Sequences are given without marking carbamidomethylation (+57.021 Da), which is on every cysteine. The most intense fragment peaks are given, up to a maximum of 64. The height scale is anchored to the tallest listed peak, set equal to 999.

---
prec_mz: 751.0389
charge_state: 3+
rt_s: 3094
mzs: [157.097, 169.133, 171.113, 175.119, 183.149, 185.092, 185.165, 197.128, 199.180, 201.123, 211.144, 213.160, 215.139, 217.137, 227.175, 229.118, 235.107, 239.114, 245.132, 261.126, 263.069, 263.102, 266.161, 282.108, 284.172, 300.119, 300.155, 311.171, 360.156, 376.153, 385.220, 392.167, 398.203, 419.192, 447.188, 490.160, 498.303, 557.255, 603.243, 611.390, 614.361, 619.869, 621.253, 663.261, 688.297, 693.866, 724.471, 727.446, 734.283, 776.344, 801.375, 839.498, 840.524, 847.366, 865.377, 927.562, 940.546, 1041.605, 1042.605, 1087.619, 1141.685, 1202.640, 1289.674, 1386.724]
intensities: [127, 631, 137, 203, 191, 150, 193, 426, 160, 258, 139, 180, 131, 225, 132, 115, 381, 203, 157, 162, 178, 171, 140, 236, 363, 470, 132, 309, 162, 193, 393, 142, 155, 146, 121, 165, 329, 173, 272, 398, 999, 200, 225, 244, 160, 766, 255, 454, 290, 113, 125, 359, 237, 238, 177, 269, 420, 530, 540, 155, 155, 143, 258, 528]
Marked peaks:
- y2, 284.17
- y3, 385.22
- y4, 498.30
- y5, 611.39
- y6, 724.47
- y7, 839.50
- y8, 940.55
- y9, 1087.62
- y10, 1202.64
- y11, 1289.67
- y12, 1386.72
- y12²⁺, 693.87
- b6, 621.25
- b8, 865.38
- y2-H2O, 266.16
- b5-H2O, 490.16
- b6-CH4SO, 557.26
- b6-H2O, 603.24
- b7-CH4SO, 688.30
- b7-H2O, 734.28
- b8-H2O, 847.37
- int(PSD-H2O), 282.11
- int(PSD), 300.12
- int(DM[Oxidation]L), 376.15
- int(M[Oxidation]LM), 392.17
- int(PSDF), 447.19
- int(PSDFTD), 663.26
Assignment: SGTDM[Oxidation]LMIPSDFTDILLTHK
Estimated probability: 99%
Calculated monoisotopic mass: 2250.0912 Da; Mass error: +1.6 ppm; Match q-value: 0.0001; Protein match: Cytidyltransferase-related domain protein (Cthe_2778, A3DJ48); Organism: Acetivibrio thermocellus; Residues whose order the peaks leave open: S1-L6, M7-I8, H19-K20

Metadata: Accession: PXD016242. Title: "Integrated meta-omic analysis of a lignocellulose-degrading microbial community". Experimental condition: organism: SEM1b microbial consortium (Ruminiclostridium thermocellum, Coprothermobacter proteolyticus, Methanothermobacter thermautotrophicus and others); material: cells from culture; medium: spruce cellulose medium; time: 13 h. The enzyme used for digestion was trypsin. Instrument used: Q Exactive. Fragmentation used: HCD.